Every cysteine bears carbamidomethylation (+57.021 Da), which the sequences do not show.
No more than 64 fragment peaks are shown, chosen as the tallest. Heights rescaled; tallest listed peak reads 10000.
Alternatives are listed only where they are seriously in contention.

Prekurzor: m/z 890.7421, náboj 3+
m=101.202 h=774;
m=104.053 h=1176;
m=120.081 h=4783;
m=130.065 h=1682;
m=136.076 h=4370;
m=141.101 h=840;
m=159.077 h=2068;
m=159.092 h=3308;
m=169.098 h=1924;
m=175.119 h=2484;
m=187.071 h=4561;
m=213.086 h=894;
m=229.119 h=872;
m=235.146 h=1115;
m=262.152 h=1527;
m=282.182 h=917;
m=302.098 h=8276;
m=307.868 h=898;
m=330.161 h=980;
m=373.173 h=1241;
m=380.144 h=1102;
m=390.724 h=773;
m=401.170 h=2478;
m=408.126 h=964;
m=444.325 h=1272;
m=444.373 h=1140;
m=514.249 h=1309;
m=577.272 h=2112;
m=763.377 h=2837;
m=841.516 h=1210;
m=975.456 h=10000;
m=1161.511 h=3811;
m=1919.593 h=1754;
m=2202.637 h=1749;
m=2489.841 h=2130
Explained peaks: 175.119 [y1+], 262.152 [y2+], 577.272 [y4+], 763.377 [y6+], 975.456 [y8+], 1161.511 [y10+], 187.071 [b2+], 302.098 [b3+], 401.170 [b4+], 514.249 [b5+], 330.161 [y5-NH3++], 159.077 [a2+], 373.173 [a4+], 213.086 [int. PD], 229.119 [int. DI], 380.144 [int. YTD], 104.053 [imm. M], 136.076 [imm. Y], 159.092 [imm. W]
Proposed peptide: DADVLYTDIWVSMGEPDSVWESR
Chance of being right: 90%
Modified residues: none
Monoisotopic mass: 2669.1955 Da
Error: +3.3 ppm
Intensity explained: 70%
Backbone bonds with an ion: 10 of 22
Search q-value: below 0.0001
Source protein: Ornithine carbamoyltransferase (HMPREF9195_01151, A0AA87TEX5)
Protein positions: 224-246
Neutral mass: 2669.204 Da
Stretches of unproven order: D1-A2, Y6-M13, G14-E15, P16-D17, S18-V19, W20-E21

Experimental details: Digestion of the proteins employed trypsin. Tandem mass spectra were obtained on Q Exactive.